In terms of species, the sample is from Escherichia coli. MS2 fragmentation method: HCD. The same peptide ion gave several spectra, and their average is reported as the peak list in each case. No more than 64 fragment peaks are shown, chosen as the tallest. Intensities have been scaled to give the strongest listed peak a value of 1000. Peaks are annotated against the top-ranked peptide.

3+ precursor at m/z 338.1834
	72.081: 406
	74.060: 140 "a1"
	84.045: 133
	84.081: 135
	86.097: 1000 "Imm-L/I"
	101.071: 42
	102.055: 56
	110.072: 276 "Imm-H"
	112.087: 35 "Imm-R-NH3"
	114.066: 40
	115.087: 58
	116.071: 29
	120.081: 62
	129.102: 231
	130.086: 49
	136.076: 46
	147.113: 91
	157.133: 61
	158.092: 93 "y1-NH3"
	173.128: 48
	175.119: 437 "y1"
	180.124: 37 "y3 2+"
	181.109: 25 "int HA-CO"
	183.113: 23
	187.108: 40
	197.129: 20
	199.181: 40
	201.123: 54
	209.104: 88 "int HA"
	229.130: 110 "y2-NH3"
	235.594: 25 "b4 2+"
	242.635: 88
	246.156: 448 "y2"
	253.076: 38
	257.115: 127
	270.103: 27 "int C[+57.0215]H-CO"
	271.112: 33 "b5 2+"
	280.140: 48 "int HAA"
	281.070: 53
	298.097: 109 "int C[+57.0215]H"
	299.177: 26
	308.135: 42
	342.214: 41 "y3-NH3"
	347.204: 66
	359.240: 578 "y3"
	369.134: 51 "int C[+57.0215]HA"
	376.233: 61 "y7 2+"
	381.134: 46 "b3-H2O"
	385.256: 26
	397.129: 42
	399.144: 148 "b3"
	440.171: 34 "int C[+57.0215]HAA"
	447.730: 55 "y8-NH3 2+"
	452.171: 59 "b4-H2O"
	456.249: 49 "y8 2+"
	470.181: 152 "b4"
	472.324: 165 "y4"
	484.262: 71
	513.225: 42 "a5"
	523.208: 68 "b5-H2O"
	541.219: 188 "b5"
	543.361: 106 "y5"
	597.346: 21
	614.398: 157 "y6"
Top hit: TC[+57.0215]HAAIIAR, 99%
Explained intensity: 69%; Bonds covered: 8 of 8; Protein match: Phosphoenolpyruvate synthase (ppsA, P23538); Protein positions: 419-427